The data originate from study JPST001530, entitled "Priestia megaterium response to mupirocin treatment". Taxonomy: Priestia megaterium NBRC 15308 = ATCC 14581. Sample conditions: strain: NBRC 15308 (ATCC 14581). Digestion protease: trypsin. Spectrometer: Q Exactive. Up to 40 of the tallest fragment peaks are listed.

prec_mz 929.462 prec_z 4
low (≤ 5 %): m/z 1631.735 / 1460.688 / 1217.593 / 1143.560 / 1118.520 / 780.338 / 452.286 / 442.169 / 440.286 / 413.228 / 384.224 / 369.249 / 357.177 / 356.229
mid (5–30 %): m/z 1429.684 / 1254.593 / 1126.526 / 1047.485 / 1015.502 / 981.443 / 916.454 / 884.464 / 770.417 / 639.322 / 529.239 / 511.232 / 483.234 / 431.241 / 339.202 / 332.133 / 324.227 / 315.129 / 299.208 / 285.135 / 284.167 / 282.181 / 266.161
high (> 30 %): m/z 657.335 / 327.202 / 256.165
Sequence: AAIAIGADAVMAEVHPDPAVALSDSAQQMNIPEFHK
Match probability: 0.90
Modified residues: none
Matched intensity: 82%
Bond coverage: 11 of 35
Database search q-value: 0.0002
From protein: 3-phosphoshikimate 1-carboxyvinyltransferase AroA (aroA, A0A0B6ABP6)
Species: Priestia megaterium
Measured neutral mass: 3713.819 Da
Peaks accounted for:
  256.165 b3
  266.161 y2-H2O
  285.135 internal-FH
  299.208 a4
  315.129 internal-GADA
  327.202 b4
  339.202 internal-PAVA
  357.177 internal-IGAD
  369.249 internal-AIAI
  413.228 y3-H2O
  431.241 y3
  440.286 b5
  452.286 internal-PAVAL
  511.232 internal-PEFH
  639.322 y5-H2O
  657.335 y5
  770.417 y6
  884.464 y7
  1015.502 y8
  1126.526 y9-NH3
  1143.560 y9
  1254.593 y10-NH3
  1429.684 y12
  1631.735 y14